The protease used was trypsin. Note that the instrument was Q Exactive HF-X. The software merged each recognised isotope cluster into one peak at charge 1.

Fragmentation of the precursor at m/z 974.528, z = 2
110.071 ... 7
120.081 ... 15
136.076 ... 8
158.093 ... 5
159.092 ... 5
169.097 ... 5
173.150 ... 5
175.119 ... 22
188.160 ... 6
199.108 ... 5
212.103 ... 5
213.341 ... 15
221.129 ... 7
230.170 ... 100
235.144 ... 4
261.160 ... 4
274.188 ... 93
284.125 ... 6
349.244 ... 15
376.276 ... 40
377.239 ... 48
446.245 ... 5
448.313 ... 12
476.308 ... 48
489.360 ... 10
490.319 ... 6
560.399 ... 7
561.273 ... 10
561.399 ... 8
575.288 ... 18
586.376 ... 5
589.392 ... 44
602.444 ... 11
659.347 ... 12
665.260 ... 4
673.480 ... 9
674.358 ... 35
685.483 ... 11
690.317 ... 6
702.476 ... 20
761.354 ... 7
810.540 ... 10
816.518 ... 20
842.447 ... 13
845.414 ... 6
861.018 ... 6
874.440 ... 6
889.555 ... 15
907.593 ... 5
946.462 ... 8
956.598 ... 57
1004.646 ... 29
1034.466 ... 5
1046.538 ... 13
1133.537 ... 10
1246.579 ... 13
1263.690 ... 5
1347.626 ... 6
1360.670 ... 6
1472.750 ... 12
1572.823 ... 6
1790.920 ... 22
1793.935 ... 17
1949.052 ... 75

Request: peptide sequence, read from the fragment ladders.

Since the precursor at m/z 974.528 has charge 2+, its neutral mass is 1947.041 Da.

We read the y series from the C-terminus, starting from water plus a proton (19.018):
y1 175.119: +156.101 = R
y2 274.188: +99.069 = V
y ion 659.347: +385.159 = a gap (residues unknown)
y ion 845.414: +186.067 = perhaps W, or A + D, or E + G (order unknown)
y ion 946.462: +101.048 = T
y ion 1246.579: +300.117 = perhaps H + Y, or N + W (order unknown)
y ion 1472.750: +226.171 = possibly L/I + L/I
What remains between the final y ion and the whole peptide (MH+)? 475.30 = perhaps F + V, after taking off the terminal +229.16 (order unknown)

b-ion ladder, read starting at the N-terminus, from a single proton (1.007):
b1 377.239: +376.232 = F with the terminal +229.16
b2 476.308: +99.069 = V
b3 589.392: +113.084 = L/I
b4 702.476: +113.084 = L/I
b5 816.518: +114.042 = N

Between the cleavages of b 816.518 and y 946.462, by the precursor mass: 186.08 = W

What the steps support is (+229.16)-FVLLNWT(186.067 Da)(385.159 Da)VR; they leave the rest open. L stands for leucine or isoleucine, which have the same mass.

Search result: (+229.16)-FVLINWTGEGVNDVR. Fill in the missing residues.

GE weighs 186.064, for the gap of 186.067.
GVND weighs 385.160, for the gap of 385.159.
Whole peptide: calculated 1947.042 Da, measured 1947.041.

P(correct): 0.99
Peak annotations: 120.081 -> imm F; 158.093 -> y1-17; 159.092 -> imm W; 175.119 -> y1; 230.170 -> tag ion; 274.188 -> y2; 349.244 -> a1; 377.239 -> b1; 448.313 -> a2; 476.308 -> b2; 561.399 -> a3; 589.392 -> b3; 659.347 -> y6; 702.476 -> b4; 816.518 -> b5; 845.414 -> y8; 946.462 -> y9; 1246.579 -> y11; 1472.750 -> y13